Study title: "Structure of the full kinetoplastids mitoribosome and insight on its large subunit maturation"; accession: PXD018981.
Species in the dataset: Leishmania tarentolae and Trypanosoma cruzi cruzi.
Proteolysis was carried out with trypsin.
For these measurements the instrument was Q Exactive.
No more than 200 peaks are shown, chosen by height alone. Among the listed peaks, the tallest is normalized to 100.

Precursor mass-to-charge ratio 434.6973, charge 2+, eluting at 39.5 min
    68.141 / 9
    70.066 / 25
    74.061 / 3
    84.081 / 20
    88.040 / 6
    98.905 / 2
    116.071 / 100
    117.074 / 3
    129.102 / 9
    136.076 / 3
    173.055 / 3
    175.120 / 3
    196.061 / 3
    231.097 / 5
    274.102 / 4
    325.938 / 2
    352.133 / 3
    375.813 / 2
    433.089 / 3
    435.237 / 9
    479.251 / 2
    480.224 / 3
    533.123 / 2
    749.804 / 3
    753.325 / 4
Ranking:
#1 KMGYTGDP	90%
Modifications: none
Theoretical neutral mass: 867.3797 Da
Precursor error: +0.5 ppm
Matched intensity: 79%
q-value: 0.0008
Neutral mass: 867.380 Da
Stretches of unproven order: K1-Y4, T5-G6
Explained peaks: Imm-P 70.066, Imm-T 74.061, Imm-K-NH3 84.081, Imm-D 88.040, y1 116.071, y1 M+1 117.074, Imm-Y 136.076, internal-GD 173.055, y2 231.097, internal-TGD 274.102, internal-MGY 352.133, b4 480.224, b7 753.325